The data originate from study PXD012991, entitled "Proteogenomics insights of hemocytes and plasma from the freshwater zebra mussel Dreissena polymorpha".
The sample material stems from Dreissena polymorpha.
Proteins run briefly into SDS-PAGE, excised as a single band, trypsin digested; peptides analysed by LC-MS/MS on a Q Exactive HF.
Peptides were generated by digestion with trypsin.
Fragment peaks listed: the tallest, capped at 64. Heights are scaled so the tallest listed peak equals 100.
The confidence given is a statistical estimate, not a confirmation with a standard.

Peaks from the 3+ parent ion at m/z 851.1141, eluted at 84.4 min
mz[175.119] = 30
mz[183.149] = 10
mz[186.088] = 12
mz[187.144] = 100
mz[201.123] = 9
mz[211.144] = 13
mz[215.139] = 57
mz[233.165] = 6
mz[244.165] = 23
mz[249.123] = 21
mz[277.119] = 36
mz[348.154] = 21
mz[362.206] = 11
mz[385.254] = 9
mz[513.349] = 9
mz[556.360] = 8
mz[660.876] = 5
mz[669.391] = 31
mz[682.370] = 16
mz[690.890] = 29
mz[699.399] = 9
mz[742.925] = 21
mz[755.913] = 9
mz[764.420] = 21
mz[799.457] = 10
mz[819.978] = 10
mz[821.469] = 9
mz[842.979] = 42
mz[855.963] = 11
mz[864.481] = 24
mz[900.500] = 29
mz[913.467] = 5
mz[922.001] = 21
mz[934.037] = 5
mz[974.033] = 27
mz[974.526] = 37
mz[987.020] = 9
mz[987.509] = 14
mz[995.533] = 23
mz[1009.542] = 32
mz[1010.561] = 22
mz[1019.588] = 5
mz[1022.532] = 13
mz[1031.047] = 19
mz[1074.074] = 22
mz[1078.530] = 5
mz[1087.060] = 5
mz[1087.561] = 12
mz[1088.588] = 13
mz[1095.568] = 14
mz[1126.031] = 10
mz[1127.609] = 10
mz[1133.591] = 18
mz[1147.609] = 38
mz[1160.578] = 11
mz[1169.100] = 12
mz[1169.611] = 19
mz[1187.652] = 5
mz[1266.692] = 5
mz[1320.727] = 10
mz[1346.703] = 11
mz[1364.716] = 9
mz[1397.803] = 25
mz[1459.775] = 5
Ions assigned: 175.119 is y1 +R, 385.254 is y3 +PL, 556.360 is y4 +K[Carbamyl], 690.890 is y11(2+), 764.420 is y12(2+) +F, 864.481 is y14(2+) +SI, 922.001 is y15(2+) +D, 995.533 is y16(2+) +F, 1031.047 is y17(2+) +A, 1095.568 is y18(2+) +E, 1169.100 is y19(2+) +F, 215.139 is b2 +TL, 362.206 is b3 +F, 1266.692 is y10-NH3, 682.370 is y11-NH3(2+), 755.913 is y12-NH3(2+), 855.963 is y14-NH3(2+), 913.467 is y15-NH3(2+), 987.020 is y16-NH3(2+), 1022.532 is y17-NH3(2+), 1087.060 is y18-NH3(2+), 1160.578 is y19-NH3(2+), 187.144 is a2, 183.149 is int(PL-CO), 201.123 is int(SI), 211.144 is int(PL), 249.123 is int(FE-CO), 277.119 is int(FE), 348.154 is int(FEA), 1087.561 is y18-NH3(2+) iso1, 1169.611 is y19(2+) iso1
Call: TLFEAFDSIFPPTRPFEK[Carbamyl]PLR
ID confidence: 40%
Could also be: none found